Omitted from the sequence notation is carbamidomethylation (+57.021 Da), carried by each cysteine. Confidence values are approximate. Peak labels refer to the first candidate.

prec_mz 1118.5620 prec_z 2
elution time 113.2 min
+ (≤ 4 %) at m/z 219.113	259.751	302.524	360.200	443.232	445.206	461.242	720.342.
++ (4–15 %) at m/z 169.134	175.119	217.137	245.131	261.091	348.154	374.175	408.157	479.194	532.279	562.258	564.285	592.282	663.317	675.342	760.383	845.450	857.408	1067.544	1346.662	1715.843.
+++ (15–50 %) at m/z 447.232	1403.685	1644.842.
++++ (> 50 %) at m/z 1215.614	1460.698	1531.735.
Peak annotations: [(175.119, "y1 +R"), (360.200, "y4 +GGA"), (447.232, "y5 +S"), (562.258, "y6 +D"), (675.342, "y7 +L"), (845.450, "y9 +GI"), (1215.614, "y12 +PCI"), (1346.662, "y13 +M"), (1403.685, "y14 +G"), (1460.698, "y15 +G"), (1531.735, "y16 +A"), (1644.842, "y17 +L"), (1715.843, "y18 +A"), (245.131, "b2 +IM"), (374.175, "b3 +E"), (592.282, "b5 +FA"), (217.137, "a2"), (564.285, "a5"), (219.113, "internal FA"), (261.091, "internal ME"), (348.154, "internal EFA"), (408.157, "internal MEF"), (461.242, "internal EFAL"), (479.194, "internal MEFA")]
Proposed peptide: IMEFALAGGMPCIGILDSGGAR [60%]; alternatively IMEFAIAGGMPCIGILDSGGAR [30%]
The sequence fits with Ile and with Leu.

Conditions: The analysed material came from Microbacterium sp. Conditions of this sample: strain: HG3. The proteins had been digested by trypsin. Measurements were performed with Q Exactive HF as the instrument.